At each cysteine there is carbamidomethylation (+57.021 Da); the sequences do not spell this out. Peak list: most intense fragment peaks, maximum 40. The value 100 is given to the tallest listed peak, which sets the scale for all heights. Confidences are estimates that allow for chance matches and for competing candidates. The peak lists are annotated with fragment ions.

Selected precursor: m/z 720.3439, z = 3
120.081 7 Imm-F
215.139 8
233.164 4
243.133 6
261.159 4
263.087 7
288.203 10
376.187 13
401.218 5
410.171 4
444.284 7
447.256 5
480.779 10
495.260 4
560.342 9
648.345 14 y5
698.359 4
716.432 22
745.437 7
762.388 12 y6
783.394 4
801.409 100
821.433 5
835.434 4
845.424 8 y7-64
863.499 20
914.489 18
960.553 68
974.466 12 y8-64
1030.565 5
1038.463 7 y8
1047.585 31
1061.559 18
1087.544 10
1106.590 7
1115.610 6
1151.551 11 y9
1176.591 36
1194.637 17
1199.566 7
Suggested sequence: VFDAVDM[Oxidation]TLLEM[Oxidation]NPFTQR - tentative, 60%
Neutral mass: 2158.010 Da
Probable co-eluting peptide: ELFSPFGVINSVK/2 at m/z 718.89, with 243.133 is b2, 447.256 is y4, 560.342 is y5, 716.432 is y7, 863.499 is y8, 960.553 is y9, 1047.585 is y10

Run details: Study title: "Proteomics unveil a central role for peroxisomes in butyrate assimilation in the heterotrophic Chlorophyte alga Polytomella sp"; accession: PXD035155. The origin of the sample is Polytomella sp. SAG 198.80. Conditions of this sample: strain: SAG 198.80; material: cells; medium: HBP medium with butyrate (1 gC/L); time: exponential growth phase. Proteins were digested with trypsin. Spectra from Q Exactive HF.